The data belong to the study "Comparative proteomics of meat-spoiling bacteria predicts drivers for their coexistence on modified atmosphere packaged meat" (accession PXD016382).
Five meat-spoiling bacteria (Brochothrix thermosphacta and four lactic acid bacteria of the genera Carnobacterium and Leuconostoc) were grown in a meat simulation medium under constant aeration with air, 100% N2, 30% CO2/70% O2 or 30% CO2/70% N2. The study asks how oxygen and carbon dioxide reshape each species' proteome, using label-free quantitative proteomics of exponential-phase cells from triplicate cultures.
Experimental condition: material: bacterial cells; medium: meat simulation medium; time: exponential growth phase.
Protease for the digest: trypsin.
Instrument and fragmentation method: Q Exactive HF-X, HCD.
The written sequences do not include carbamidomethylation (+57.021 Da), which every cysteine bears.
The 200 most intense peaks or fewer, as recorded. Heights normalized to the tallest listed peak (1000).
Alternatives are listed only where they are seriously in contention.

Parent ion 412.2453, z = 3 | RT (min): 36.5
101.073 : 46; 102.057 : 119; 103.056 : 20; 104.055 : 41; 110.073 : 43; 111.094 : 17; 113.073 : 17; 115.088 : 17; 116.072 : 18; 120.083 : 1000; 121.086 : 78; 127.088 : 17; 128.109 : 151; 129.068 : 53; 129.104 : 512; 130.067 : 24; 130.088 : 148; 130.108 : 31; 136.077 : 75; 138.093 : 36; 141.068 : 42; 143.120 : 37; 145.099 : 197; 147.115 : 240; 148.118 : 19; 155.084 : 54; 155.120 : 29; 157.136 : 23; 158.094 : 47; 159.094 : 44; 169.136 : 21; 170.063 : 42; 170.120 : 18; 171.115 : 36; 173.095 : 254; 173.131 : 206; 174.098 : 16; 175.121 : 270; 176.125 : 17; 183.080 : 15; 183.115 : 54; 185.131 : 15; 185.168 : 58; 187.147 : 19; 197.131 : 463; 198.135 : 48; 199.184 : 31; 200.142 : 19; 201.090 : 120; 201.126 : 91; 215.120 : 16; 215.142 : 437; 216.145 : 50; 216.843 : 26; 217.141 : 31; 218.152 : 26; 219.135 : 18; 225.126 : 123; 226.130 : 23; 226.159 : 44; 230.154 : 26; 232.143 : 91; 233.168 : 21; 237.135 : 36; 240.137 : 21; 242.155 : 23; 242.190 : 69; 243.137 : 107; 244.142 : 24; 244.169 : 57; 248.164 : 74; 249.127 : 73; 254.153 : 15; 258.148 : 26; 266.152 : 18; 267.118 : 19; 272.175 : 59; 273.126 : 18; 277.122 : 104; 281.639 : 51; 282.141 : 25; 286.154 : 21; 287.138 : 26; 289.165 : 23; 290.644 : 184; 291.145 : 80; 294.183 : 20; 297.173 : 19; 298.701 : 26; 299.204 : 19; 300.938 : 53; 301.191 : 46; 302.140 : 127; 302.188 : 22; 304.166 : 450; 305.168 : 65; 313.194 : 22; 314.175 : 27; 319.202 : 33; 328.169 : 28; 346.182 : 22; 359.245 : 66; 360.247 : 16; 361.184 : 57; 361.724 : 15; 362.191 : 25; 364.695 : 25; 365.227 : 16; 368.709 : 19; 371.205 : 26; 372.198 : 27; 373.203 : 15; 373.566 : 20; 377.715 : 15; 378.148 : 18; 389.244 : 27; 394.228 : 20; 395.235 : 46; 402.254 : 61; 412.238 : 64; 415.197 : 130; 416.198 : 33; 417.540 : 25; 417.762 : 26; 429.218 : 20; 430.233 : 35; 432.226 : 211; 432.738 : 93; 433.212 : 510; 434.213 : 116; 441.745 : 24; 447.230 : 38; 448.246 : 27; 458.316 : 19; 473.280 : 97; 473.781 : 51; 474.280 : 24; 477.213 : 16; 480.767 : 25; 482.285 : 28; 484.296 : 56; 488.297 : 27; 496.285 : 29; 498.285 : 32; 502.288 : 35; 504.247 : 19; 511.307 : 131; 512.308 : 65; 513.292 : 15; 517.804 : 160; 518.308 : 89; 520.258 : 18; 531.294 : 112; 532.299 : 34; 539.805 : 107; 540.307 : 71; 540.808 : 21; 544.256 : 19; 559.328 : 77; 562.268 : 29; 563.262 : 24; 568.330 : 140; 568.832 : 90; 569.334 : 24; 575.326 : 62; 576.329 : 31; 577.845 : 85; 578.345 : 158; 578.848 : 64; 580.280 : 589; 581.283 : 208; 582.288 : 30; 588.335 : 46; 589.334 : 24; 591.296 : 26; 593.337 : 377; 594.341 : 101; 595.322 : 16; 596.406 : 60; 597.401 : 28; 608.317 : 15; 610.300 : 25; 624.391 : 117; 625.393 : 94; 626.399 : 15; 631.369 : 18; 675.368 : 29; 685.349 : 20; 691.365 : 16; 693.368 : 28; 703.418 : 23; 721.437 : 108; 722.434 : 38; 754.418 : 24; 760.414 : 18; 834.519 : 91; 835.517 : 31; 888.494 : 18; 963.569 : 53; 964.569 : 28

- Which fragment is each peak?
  [(102.057, "imm E"), (116.072, "y2-NH3^2+"), (120.083, "imm F"), (121.086, "imm F iso1"), (129.104, "y1-H2O"), (130.088, "y1-NH3"), (130.108, "y1-H2O iso1"), (147.115, "y1"), (148.118, "y1 iso1"), (173.131, "a2"), (183.115, "b2-H2O"), (201.126, "b2"), (230.154, "y2-H2O"), (244.169, "a3"), (248.164, "y2"), (254.153, "b3-H2O"), (297.173, "y5^2+"), (302.140, "internal TAE"), (314.175, "internal AEL"), (328.169, "internal PTF-H2O"), (346.182, "internal PTF"), (395.235, "y3"), (417.762, "y7^2+"), (447.230, "internal PTFT"), (473.280, "y8-H2O^2+"), (473.781, "y8-H2O^2+ iso1"), (474.280, "internal KPTF"), (482.285, "y8^2+"), (496.285, "y4"), (517.804, "y9^2+"), (518.308, "y9^2+ iso1"), (559.328, "y10-H2O^2+"), (568.330, "y10^2+"), (568.832, "y10^2+ iso1"), (569.334, "y10^2+ iso2"), (575.326, "y5-H2O"), (576.329, "y5-H2O iso1"), (593.337, "y5"), (594.341, "y5 iso1"), (703.418, "y6-H2O"), (721.437, "y6"), (722.434, "y6 iso1"), (834.519, "y7"), (835.517, "y7 iso1"), (963.569, "y8"), (964.569, "y8 iso1")]

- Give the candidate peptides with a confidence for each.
  VTAELKPTFTK
P(correct): 0.99
Other contenders: none close

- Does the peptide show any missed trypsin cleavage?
  None present.

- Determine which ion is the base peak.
  m/z 120.083, ion imm F, the immonium ion of phenylalanine.

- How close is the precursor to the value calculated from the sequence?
  The calculated m/z equals 412.2396; accordingly, the error equals +13.9 ppm.